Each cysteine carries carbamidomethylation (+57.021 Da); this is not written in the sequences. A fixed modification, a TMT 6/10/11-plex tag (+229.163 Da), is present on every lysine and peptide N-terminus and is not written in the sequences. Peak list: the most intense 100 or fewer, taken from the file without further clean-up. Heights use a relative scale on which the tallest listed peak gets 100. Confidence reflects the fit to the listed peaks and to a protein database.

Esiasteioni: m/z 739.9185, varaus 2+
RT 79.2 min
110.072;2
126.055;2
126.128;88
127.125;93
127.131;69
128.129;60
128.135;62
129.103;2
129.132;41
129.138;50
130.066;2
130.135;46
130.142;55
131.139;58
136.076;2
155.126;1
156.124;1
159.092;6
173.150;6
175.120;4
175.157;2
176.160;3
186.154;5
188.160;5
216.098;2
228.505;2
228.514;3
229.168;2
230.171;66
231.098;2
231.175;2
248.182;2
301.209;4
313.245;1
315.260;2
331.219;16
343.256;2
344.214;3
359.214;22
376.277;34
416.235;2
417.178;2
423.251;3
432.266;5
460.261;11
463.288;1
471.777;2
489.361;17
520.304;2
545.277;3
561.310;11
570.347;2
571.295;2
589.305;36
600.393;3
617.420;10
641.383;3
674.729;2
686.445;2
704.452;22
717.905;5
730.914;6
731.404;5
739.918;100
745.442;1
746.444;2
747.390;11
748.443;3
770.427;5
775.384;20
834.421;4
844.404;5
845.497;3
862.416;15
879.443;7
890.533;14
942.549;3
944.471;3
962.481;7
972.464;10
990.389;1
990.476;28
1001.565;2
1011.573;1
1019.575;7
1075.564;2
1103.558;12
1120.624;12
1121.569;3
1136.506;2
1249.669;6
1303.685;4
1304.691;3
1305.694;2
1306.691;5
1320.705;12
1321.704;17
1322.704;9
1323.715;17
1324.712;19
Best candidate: ETEWSQIK (prob. 99%)
Modified residues: only the fixed ones | Monoisotopic mass: 1477.8182 Da | Error: +2.8 ppm | Matched intensity: 85% | Bond coverage: 7 of 7 | Species: Saccharomyces cerevisiae | Termini: one end was not made by the enzyme | Residues whose order the peaks leave open: none
Peak annotations: 126.13 is reporter, 127.13 is reporter, 127.13 is reporter, 128.13 is reporter, 128.14 is reporter, 129.13 is reporter, 129.14 is reporter, 130.14 is reporter, 130.14 is reporter, 131.14 is reporter, 159.09 is immonium W, 216.10 is int SQ, 230.17 is whole tag, 231.10 is int TE, 231.18 is whole tag 13C, 331.22 is a1, 344.21 is y4-NH3++, 359.21 is b1, 376.28 is y1, 417.18 is int TEW, 432.27 is a2, 460.26 is b2, 489.36 is y2, 561.31 is a3, 571.30 is b3-H2O, 589.31 is b3, 600.39 is y3-NH3, 617.42 is y3, 686.45 is y4-H2O, 704.45 is y4, 730.91 is prec-H2O++, 731.40 is prec-NH3++, 739.92 is prec++, 747.39 is a4, 775.38 is b4, 834.42 is a5, 844.40 is b5-H2O, 862.42 is b5, 890.53 is y5, 962.48 is a6, 972.46 is b6-H2O, 990.48 is b6, 1001.57 is y6-H2O, 1019.58 is y6, 1075.56 is a7, 1103.56 is b7, 1120.62 is y7

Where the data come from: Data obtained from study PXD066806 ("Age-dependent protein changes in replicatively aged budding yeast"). Sample from Saccharomyces cerevisiae. Conditions of this sample: strain: BY4743 (diploid); material: isolated nuclei. The protein sample was treated with trypsin for digestion. The peptides were measured on Q Exactive.